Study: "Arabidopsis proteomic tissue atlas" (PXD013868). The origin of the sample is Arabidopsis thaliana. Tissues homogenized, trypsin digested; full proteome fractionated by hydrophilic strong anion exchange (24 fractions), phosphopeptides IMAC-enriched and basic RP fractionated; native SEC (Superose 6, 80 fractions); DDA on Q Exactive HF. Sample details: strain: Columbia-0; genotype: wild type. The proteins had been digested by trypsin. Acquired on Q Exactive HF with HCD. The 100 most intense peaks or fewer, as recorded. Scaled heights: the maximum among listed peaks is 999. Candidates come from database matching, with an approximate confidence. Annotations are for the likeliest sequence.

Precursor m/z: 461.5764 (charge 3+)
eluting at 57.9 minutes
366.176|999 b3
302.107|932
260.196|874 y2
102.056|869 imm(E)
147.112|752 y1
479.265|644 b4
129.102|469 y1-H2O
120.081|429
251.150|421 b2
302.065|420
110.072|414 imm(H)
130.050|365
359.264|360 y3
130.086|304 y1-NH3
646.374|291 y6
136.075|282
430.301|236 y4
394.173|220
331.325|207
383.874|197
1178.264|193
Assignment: IHDLEEDTAVLK (confident, 99%)
Elemental formula: C60H99N15O22
Theoretical neutral mass: 1381.7089 Da
Precursor mass error: -1.1 ppm
Matched intensity: 67%
Cleavages seen: 8 of 11
Precursor neutral mass: 1381.707 Da